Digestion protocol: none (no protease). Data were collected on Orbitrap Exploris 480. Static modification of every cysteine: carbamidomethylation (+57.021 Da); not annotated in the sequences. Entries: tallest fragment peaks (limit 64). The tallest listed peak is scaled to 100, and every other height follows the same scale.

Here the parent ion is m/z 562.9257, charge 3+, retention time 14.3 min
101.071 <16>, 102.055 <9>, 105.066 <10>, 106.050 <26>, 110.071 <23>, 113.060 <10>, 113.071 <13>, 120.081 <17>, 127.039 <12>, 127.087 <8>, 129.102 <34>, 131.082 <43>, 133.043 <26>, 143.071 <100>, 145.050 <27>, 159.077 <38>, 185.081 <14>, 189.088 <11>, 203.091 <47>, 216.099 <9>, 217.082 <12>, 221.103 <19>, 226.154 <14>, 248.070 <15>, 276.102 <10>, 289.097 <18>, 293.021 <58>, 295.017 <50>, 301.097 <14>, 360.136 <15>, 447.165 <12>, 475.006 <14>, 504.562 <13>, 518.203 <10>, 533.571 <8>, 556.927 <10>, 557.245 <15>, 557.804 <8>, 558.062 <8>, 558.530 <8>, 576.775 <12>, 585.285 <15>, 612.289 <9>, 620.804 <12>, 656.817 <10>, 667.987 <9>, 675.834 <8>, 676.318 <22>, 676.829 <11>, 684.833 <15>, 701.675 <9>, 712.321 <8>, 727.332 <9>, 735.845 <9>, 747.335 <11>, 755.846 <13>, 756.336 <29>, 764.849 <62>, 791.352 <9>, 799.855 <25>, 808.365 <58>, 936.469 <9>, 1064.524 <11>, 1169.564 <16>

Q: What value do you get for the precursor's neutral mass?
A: First m/z − 1.00728, then × 3: 1685.755 Da.

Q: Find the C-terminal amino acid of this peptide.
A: Serine, i.e. S.

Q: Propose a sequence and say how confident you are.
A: ASCQAPKTFKSCSQS, probability 99%

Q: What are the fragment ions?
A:
imm. Q: 101.07
y1: 106.05
imm. F: 120.08
a2: 131.08
imm. C(cam): 133.04
b2: 159.08
y2-H2O: 216.10
y2-NH3: 217.08
internal PK: 226.15
internal SC: 248.07
internal CQ: 289.10
b3-H2O: 301.10
internal CQA: 360.14
b4: 447.17
b5: 518.20
prec-NH3 3+: 557.25
y10-NH3 2+: 576.78
y10 2+: 585.29
y11-NH3 2+: 612.29
y11 2+: 620.80
y12-H2O 2+: 675.83
y12-NH3 2+: 676.32
y12 2+: 684.83
b13 2+: 727.33
y13-H2O 2+: 755.85
y13-NH3 2+: 756.34
y13 2+: 764.85
y14-NH3 2+: 799.86
y14 2+: 808.37
y10: 1169.56